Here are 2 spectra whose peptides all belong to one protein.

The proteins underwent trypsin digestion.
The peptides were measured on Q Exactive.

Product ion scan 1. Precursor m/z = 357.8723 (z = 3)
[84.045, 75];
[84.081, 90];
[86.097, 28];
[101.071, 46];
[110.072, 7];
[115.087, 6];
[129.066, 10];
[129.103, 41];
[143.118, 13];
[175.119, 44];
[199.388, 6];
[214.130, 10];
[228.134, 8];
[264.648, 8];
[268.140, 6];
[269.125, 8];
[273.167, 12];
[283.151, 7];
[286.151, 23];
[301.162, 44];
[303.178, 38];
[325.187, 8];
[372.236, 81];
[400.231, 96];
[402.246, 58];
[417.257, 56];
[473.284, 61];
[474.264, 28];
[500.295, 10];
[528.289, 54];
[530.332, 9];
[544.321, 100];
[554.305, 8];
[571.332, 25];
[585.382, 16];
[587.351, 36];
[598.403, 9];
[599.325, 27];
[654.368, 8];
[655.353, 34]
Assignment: RGSVQAAVQR
Estimated confidence: very high
Peak assignments:
- 84.045: imm(Q-NH3)
- 101.071: imm(Q)
- 175.119: y_1
- 214.130: b_2
- 228.134: int. VQ
- 264.648: b_5++
- 273.167: a_3
- 283.151: b_3-H2O
- 286.151: y_2-NH3
- 301.162: b_3
- 303.178: y_2
- 372.236: a_4
- 400.231: b_4
- 402.246: y_3
- 473.284: y_4
- 500.295: a_5
- 528.289: b_5
- 544.321: y_5
- 571.332: a_6
- 599.325: b_6
- 655.353: y_6-NH3

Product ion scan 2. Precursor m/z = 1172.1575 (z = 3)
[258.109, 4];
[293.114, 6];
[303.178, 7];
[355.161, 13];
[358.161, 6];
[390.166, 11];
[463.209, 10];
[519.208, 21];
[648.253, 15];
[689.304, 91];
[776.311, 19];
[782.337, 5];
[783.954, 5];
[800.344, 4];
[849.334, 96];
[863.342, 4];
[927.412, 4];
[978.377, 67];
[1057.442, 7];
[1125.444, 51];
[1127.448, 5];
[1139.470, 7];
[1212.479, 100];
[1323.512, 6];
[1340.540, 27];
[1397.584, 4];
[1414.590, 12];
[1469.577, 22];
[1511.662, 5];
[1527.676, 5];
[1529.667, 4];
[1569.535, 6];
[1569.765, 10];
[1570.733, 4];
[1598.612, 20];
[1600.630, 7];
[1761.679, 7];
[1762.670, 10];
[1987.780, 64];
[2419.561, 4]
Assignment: IDEPEQTNTEEQLPEYEEQSFEC[Carbamidomethyl]PEC[Carbamidomethyl]GAR
Estimated confidence: very high
Peak assignments:
- 258.109: int. EQ
- 293.114: int. EY
- 303.178: y_3
- 355.161: int. PEQ
- 358.161: b_3
- 390.166: int. PEY
- 463.209: y_4
- 519.208: int. PEYE
- 648.253: int. PEYEE
- 689.304: y_6
- 776.311: int. PEYEEQ
- 849.334: y_7
- 927.412: b_8
- 978.377: y_8
- 1125.444: y_9
- 1212.479: y_10
- 1323.512: y_11-NH3
- 1340.540: y_11
- 1397.584: b_12-NH3
- 1414.590: b_12
- 1469.577: y_12
- 1527.676: b_13
- 1598.612: y_13
- 1761.679: y_14
- 1762.670: y_14 M+1
- 1987.780: y_16

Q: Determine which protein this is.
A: Transcription termination/antitermination protein NusA (nusA, A0A0B7GWF1, Treponema phagedenis).

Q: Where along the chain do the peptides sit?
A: RGSVQAAVQR (102-111), IDEPEQTNTEEQLPEYEEQSFECPECGAR (435-463).

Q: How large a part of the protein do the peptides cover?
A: Together they cover 39 out of 488 residues (8%).